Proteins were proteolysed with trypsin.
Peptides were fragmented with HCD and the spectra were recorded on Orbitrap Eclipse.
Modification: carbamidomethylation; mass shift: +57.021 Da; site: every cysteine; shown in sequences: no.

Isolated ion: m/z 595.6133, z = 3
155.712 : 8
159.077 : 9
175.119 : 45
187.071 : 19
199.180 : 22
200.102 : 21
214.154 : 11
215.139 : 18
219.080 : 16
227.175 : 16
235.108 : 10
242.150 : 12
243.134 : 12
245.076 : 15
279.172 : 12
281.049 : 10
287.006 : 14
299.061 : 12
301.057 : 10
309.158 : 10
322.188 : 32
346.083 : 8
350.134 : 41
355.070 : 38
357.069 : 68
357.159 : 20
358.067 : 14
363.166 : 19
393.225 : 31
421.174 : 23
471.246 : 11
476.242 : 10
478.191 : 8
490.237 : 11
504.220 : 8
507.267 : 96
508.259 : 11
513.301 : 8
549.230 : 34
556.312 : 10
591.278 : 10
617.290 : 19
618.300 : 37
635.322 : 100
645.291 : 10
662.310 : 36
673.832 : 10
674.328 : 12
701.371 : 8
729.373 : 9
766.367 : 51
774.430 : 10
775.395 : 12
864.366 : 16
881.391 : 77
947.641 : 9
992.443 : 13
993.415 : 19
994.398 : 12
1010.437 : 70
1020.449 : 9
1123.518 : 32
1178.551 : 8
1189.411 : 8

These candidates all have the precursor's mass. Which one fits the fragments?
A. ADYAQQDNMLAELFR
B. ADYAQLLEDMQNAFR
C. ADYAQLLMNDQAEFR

B - ADYAQLLEDMQNAFR. b and y ions with a match: 6 for A, 15 for B and 10 for C.

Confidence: 0.99
Peaks accounted for:
a_2 159.077
y_1 175.119
b_2 187.071
internal LL-CO 199.180
internal AQ 200.102
internal QL-CO 214.154
internal LE-CO 215.139
internal LL 227.175
internal YA 235.108
internal QL 242.150
internal LE 243.134
internal ED 245.076
y_2 322.188
b_3 350.134
internal YAQ 363.166
y_3 393.225
b_4 421.174
internal LLED 471.246
internal DYAQ 478.191
y_4-NH3 490.237
y_4 507.267
b_5 549.230
y_5-NH3 618.300
y_5 635.322
b_6-NH3 645.291
b_6 662.310
y_11-H2O(2+) 673.832
y_11-NH3(2+) 674.328
y_6 766.367
b_7 775.395
y_7-NH3 864.366
y_7 881.391
y_8-NH3 993.415
y_8 1010.437
y_9 1123.518